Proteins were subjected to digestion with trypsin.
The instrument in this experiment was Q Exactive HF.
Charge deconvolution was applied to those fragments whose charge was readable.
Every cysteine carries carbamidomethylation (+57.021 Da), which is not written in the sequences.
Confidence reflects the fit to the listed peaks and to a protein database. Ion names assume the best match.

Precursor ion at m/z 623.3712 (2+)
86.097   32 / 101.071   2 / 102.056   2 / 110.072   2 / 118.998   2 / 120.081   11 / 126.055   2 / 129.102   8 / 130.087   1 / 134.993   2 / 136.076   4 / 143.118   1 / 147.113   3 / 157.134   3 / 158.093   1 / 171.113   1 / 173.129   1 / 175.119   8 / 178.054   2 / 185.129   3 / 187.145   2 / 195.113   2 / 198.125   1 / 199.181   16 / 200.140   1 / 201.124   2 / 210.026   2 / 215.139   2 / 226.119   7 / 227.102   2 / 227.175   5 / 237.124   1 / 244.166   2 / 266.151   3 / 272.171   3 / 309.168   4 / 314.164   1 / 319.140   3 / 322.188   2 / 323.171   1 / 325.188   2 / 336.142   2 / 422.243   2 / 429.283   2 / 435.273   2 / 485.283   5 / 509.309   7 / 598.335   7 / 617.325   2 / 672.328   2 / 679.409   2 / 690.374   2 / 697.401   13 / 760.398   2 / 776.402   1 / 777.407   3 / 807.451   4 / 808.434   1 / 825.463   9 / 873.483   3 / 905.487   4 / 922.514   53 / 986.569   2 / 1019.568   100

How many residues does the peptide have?
It has 10 residues.

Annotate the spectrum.
175.119  y1 +R
322.188  y2 +F
435.273  y3 +I
598.335  y4 +Y
697.401  y5 +V
825.463  y6 +Q
922.514  y7 +P
1019.568  y8 +P
227.175  b2 +II
158.093  y1-NH3
808.434  y6-NH3
905.487  y7-NH3
199.181  a2
195.113  internal-PP
198.125  internal-PQ-CO
226.119  internal-PQ
323.171  internal-PPQ
325.188  internal-PQV
422.243  internal-PPQV
86.097  Imm-L/I
101.071  Imm-Q
120.081  Imm-F
136.076  Imm-Y

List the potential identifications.
IIPPQVYIFR (confident)